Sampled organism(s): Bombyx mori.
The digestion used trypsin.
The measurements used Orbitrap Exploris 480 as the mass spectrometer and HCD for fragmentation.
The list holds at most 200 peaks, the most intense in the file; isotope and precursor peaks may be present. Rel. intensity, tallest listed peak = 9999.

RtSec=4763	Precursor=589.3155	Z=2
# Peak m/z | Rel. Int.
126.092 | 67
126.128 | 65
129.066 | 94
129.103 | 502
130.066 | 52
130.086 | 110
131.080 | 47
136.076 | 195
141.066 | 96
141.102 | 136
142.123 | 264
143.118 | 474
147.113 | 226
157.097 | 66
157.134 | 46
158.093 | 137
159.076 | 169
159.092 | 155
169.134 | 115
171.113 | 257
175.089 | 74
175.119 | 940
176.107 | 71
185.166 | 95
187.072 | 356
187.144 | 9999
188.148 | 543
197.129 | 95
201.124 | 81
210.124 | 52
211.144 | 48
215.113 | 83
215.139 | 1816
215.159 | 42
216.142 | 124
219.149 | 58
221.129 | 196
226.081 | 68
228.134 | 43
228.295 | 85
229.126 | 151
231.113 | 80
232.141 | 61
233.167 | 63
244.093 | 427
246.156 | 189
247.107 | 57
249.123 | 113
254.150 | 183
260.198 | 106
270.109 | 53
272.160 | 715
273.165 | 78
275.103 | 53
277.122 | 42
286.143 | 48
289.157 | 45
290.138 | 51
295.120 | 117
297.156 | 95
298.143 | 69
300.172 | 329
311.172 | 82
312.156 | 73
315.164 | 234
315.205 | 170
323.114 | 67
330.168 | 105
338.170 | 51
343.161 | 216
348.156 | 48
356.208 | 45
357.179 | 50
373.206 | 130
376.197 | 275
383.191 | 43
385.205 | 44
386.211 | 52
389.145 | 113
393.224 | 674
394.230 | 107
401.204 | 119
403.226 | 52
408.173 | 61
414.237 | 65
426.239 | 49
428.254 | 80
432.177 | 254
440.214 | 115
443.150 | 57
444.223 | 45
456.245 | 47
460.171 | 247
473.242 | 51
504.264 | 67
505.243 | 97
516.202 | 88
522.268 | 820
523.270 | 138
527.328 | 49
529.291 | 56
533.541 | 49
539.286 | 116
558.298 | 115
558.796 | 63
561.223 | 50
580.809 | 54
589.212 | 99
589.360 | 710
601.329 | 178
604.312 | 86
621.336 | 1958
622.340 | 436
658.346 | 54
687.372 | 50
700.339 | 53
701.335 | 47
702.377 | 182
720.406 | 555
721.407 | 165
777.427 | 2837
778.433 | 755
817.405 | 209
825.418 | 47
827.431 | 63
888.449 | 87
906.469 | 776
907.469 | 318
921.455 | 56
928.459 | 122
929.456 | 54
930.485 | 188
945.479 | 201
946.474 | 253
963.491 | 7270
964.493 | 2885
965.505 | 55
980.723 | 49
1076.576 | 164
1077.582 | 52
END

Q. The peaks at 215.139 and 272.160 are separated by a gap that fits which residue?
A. The observed gap, 57.021, agrees with the residue mass of glycine (G), 57.021.

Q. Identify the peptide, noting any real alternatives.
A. TLGEGVVEFAR
Confidence: 0.99

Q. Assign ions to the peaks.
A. 129.103 = int GV-CO; 143.118 = int LG-CO; 157.097 = int GV; 158.093 = y1-NH3; 159.076 = int GE-CO; 171.113 = int LG; 175.119 = y1; 187.072 = int GE; 187.144 = a2; 188.148 = a2 isotope; 197.129 = b2-H2O; 215.139 = b2; 216.142 = b2 isotope; 226.081 = int GEG-H2O; 244.093 = int GEG; 246.156 = y2; 254.150 = b3-H2O; 272.160 = b3; 273.165 = b3 isotope; 286.143 = int EGV; 311.172 = y5²⁺; 343.161 = int GEGV; 348.156 = int EFA; 357.179 = int LGEG; 373.206 = a4; 376.197 = y3-NH3; 383.191 = b4-H2O; 393.224 = y3; 394.230 = y3 isotope; 401.204 = b4; 440.214 = b5-H2O; 473.242 = y9-H2O²⁺; 505.243 = y4-NH3; 522.268 = y4; 523.270 = y4 isotope; 539.286 = b6-H2O; 604.312 = y5-NH3; 621.336 = y5; 622.340 = y5 isotope; 720.406 = y6; 721.407 = y6 isotope; 777.427 = y7; 778.433 = y7 isotope; 906.469 = y8; 907.469 = y8 isotope; 945.479 = y9-H2O; 963.491 = y9; 964.493 = y9 isotope; 965.505 = y9 2nd isotope; 1076.576 = y10; 1077.582 = y10 isotope
Probable second peptide in the scan: FTLDTPTIDR, charge 2, m/z 589.81; its peaks: 249.123 = b2; 601.329 = y5; 702.377 = y6; 817.405 = y7; 930.485 = y8